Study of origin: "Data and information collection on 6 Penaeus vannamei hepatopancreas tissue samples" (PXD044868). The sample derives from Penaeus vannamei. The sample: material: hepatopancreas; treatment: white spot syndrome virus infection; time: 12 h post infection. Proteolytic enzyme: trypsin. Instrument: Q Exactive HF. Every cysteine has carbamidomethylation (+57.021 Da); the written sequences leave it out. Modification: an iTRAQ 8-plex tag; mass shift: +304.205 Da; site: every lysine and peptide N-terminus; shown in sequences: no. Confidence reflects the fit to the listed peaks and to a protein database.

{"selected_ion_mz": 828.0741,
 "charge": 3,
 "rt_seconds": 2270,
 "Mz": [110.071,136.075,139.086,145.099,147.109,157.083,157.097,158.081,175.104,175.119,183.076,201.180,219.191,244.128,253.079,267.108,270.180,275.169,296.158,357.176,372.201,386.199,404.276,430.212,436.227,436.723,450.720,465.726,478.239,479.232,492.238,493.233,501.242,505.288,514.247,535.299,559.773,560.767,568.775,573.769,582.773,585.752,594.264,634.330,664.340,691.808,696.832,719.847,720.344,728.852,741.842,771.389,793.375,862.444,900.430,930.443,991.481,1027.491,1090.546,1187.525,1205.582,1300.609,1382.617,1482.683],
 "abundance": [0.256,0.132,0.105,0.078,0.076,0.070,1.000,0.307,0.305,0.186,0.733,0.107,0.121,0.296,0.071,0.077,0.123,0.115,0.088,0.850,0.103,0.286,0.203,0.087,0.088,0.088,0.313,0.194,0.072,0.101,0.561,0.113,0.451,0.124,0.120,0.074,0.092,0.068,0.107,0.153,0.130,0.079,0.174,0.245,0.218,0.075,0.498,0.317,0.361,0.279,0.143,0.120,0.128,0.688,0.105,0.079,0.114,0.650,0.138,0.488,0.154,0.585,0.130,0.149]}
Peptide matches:
1. AEEHETYLDVEPTTGVTMR [very high]
Modified residues: only the fixed ones | Formula: C99[13C]7H168N27[15N]O38S | Mass error: +0.2 ppm | Bond coverage: 12 of 18 | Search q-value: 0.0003 | Organism: Penaeus vannamei | Neutral mass: 2481.200 Da | Residues the ladder does not order: A1-E2, P12-T13, T14-M18
Interpreted peaks:
  110.07 immonium H
  136.08 immonium Y
  175.12 y1
  357.18 internal-PTTG
  386.20 b4^2
  450.72 b5^2
  492.24 b6-H2O^2
  501.24 b6^2
  505.29 b2
  573.77 b7-H2O^2
  582.77 b7^2
  634.33 b3
  664.34 y6
  696.83 b9^2
  771.39 b4
  862.44 y8
  900.43 b5
  991.48 y9
  1090.55 y10
  1205.58 y11